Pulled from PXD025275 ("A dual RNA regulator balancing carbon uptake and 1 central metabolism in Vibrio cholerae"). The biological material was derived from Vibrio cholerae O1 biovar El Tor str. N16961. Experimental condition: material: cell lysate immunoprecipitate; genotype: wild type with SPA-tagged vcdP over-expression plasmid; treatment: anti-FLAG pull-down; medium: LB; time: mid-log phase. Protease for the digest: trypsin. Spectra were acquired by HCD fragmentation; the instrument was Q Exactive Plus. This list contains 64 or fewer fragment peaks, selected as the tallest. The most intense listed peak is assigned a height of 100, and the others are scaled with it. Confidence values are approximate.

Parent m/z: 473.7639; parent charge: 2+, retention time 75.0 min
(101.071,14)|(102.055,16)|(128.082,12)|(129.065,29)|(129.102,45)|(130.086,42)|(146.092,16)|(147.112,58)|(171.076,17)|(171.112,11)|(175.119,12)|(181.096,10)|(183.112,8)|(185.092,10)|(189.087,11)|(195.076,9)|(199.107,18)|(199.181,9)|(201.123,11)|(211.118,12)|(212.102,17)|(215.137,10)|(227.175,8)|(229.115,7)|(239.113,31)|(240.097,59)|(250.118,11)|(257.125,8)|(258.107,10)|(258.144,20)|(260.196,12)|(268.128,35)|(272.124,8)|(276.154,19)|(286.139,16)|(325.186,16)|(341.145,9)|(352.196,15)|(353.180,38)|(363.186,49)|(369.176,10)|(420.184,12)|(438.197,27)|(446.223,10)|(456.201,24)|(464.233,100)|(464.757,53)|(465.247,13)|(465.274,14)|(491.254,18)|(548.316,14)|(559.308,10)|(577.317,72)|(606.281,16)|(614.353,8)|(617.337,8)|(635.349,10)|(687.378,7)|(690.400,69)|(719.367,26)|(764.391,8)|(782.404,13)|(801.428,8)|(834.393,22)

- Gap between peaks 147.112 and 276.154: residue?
  Observed difference: 129.042. Matching residue: glutamate (E). Residue mass: 129.043.

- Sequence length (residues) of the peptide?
  Residue count: 8.

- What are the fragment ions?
  147.112,y1
276.154,y2
363.186,y3
464.233,y4
577.317,y5
690.400,y6
257.125,b2
129.102,y1-H2O
130.086,y1-NH3
258.144,y2-H2O
446.223,y4-H2O
559.308,y5-H2O
801.428,y7-NH3
239.113,b2-H2O
240.097,b2-NH3
352.196,b3-H2O
353.180,b3-NH3
782.404,b7-H2O
101.071,a1
464.757,p-H2O++
465.247,p-NH3++
171.076,internal TS-H2O
189.087,internal TS
199.181,internal LL-CO
215.137,internal LT
227.175,internal LL
102.055,imm. E

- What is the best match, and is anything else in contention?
  QQLLTSEK
Probability correct: 99%
Other possibilities: none

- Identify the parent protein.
  L-serine dehydratase (VC_1300, Q9KSF6), residues 245 to 252.

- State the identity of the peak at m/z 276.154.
  What appears at m/z 276.154 is y2, namely the last 2 residues (EK), charge 1+.